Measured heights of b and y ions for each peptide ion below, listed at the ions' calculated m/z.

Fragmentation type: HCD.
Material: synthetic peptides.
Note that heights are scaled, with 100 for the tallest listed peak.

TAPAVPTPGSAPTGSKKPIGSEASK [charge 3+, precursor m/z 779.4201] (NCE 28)
173.092 [2] (b2+)
270.145 [2] (b3+)
305.182 [1] (y3+)
341.182 [10] (b4+)
440.250 [9] (b5+)
578.278 [1] (y6+)
693.883 [3] (y14++)
729.402 [1] (y15++)
772.918 [1] (y16++)
788.415 [7] (y8+)
801.428 [1] (y17++)
849.955 [45] (y18++)
900.479 [6] (y19++)
916.510 [1] (y9+)
949.005 [100] (y20++)
998.539 [5] (y21++)
1034.058 [2] (y22++)
1082.584 [5] (y23++)
1188.658 [1] (y12+)
1386.759 [7] (y14+)
1698.902 [1] (y18+)

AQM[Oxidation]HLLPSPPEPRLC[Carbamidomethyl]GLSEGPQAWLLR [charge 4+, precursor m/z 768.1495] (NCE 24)
175.119 [16] (y1+)
288.203 [19] (y2+)
355.686 [6] (b6++)
401.287 [27] (y3+)
404.213 [7] (b7++)
442.261 [67] (y7++)
447.729 [11] (b8++)
470.772 [36] (y8++)
484.197 [3] (b4+)
496.255 [12] (b9++)
535.293 [6] (y9++)
578.809 [8] (y10++)
587.366 [54] (y4+)
597.281 [18] (b5+)
609.303 [5] (b11++)
658.404 [48] (y5+)
667.673 [5] (b18+++)
710.365 [64] (b6+)
726.049 [100] (y19+++)
786.462 [16] (y6+)
792.422 [5] (b14++)
800.419 [3] (y14++)
804.731 [4] (b22+++)
807.418 [6] (b7+)
828.411 [11] (b23+++)
872.437 [4] (b15++)
878.470 [12] (y15++)
883.515 [40] (y7+)
890.437 [4] (b24+++)
894.450 [46] (b8+)
900.948 [11] (b16++)
908.487 [3] (y24+++)
926.996 [14] (y16++)
940.536 [31] (y8+)
957.490 [33] (b17++)
957.498 [33] (y25+++)
991.503 [6] (b9+)
991.517 [6] (y17++)
1001.006 [17] (b18++)
1040.044 [56] (y18++)
1065.527 [26] (b19++)
1069.579 [8] (y9+)
1088.556 [21] (b10+)
1088.570 [21] (y19++)
1094.038 [38] (b20++)
1132.086 [4] (y20++)
1156.611 [6] (y10+)
1180.613 [7] (y21++)
1206.594 [3] (b22++)
1242.112 [3] (b23++)

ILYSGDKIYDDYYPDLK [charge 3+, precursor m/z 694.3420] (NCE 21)
147.113 [2] (y1+)
227.175 [40] (b2+)
260.197 [8] (y2+)
390.239 [3] (b3+)
472.277 [7] (y4+)
477.271 [1] (b4+)
527.284 [1] (b9++)
584.798 [1] (b10++)
596.264 [2] (y9++)
635.340 [5] (y5+)
642.311 [2] (b11++)
774.367 [1] (y12++)
777.414 [2] (b7+)
798.403 [3] (y6+)
802.878 [7] (y13++)
846.394 [20] (y14++)
890.498 [3] (b8+)
913.430 [3] (y7+)
927.925 [100] (y15++)
984.467 [13] (y16++)
1028.457 [3] (y8+)
1191.520 [2] (y9+)

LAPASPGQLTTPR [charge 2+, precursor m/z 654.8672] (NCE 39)
175.119 [50] (y1+)
185.128 [17] (b2+)
272.172 [20] (y2+)
282.181 [7] (b3+)
373.219 [10] (y3+)
435.246 [31] (y8++)
474.267 [24] (y4+)
478.762 [6] (y9++)
562.807 [5] (y11++)
587.351 [27] (y5+)
598.325 [5] (y12++)
715.410 [13] (y6+)
772.431 [26] (y7+)
869.484 [100] (y8+)
956.516 [42] (y9+)
1027.553 [28] (y10+)
1124.606 [18] (y11+)

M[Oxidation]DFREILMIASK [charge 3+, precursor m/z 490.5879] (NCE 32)
147.113 [58] (y1+)
234.145 [98] (y2+)
263.070 [7] (b2+)
275.157 [5] (y5++)
283.623 [4] (b4++)
305.182 [100] (y3+)
348.145 [29] (b5++)
404.687 [5] (b6++)
418.266 [78] (y4+)
530.813 [7] (y9++)
549.307 [95] (y5+)
604.347 [32] (y10++)
661.860 [31] (y11++)
662.391 [62] (y6+)
695.282 [49] (b5+)
808.366 [53] (b6+)
921.450 [26] (b7+)
1052.490 [11] (b8+)

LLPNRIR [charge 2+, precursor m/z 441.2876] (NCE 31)
175.119 [28] (y1+)
227.175 [9] (b2+)
279.677 [1] (y4++)
288.203 [9] (y2+)
328.204 [100] (y5++)
384.746 [24] (y6++)
444.304 [1] (y3+)
558.347 [2] (y4+)
594.372 [5] (b5+)
655.400 [54] (y5+)
707.456 [4] (b6+)
768.484 [2] (y6+)

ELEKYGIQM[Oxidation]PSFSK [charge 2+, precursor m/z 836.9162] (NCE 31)
147.113 [19] (y1+)
234.145 [46] (y2+)
243.134 [41] (b2+)
372.177 [17] (b3+)
381.213 [24] (y3+)
468.245 [8] (y4+)
500.271 [13] (b4+)
565.298 [100] (y5+)
651.332 [37] (y11++)
663.335 [40] (b5+)
712.333 [23] (y6+)
715.853 [18] (y12++)
720.347 [15] (b12++)
720.356 [15] (b6+)
772.395 [9] (y13++)
833.440 [12] (b7+)
840.392 [23] (y7+)
953.476 [8] (y8+)
961.499 [7] (b8+)
1010.498 [72] (y9+)
1108.534 [10] (b9+)
1173.561 [63] (y10+)
1301.656 [12] (y11+)
1430.698 [4] (y12+)

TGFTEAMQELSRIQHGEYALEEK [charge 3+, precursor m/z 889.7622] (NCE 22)
147.113 [24] (y1+)
159.076 [8] (b2+)
276.155 [67] (y2+)
306.145 [26] (b3+)
405.198 [8] (y3+)
407.193 [22] (b4+)
536.235 [23] (b5+)
538.256 [34] (y9++)
602.286 [9] (y10++)
607.272 [14] (b6+)
676.319 [28] (b12++)
732.861 [16] (b13++)
736.878 [15] (y12++)
738.313 [12] (b7+)
752.383 [9] (y6+)
796.891 [31] (b14++)
836.936 [18] (y14++)
865.420 [64] (b15++)
881.425 [34] (y7+)
901.458 [21] (y15++)
938.447 [38] (y8+)
958.452 [19] (b17++)
965.487 [41] (y16++)
1031.007 [64] (y17++)
1066.526 [61] (y18++)
1075.502 [43] (b19++)
1075.505 [43] (y9+)
1131.047 [38] (y19++)
1196.566 [100] (b21++)
1203.564 [9] (y10+)
1261.087 [27] (b22++)
1592.774 [9] (b14+)

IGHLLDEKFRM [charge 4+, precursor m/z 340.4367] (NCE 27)
150.058 [7] (y1+)
291.165 [16] (y4++)
306.159 [14] (y2+)
308.172 [57] (b3+)
355.686 [29] (y5++)
396.878 [11] (y9+++)
413.200 [16] (y6++)
415.885 [57] (y10+++)
421.256 [13] (b4+)
453.228 [100] (y3+)
469.742 [23] (y7++)
526.284 [37] (y8++)
581.323 [14] (y4+)
710.365 [10] (y5+)
825.392 [23] (y6+)

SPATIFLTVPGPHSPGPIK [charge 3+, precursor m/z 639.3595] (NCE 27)
147.113 [10] (y1+)
185.092 [26] (b2+)
256.129 [20] (b3+)
357.177 [29] (b4+)
416.737 [7] (y8++)
445.248 [2] (y9++)
470.261 [13] (b5+)
493.775 [91] (y10++)
511.324 [10] (y5+)
543.309 [14] (y11++)
593.833 [15] (y12++)
598.356 [5] (y6+)
617.329 [7] (b6+)
650.375 [22] (y13++)
703.377 [2] (b14++)
723.909 [70] (y14++)
730.413 [5] (b7+)
735.415 [2] (y7+)
751.904 [2] (b15++)
780.451 [20] (y15++)
828.941 [3] (b17++)
830.975 [18] (y16++)
831.461 [19] (b8+)
832.468 [10] (y8+)
866.493 [15] (y17++)
889.489 [7] (y9+)
986.542 [100] (y10+)
1085.610 [5] (y11+)
1186.658 [6] (y12+)
1299.742 [2] (y13+)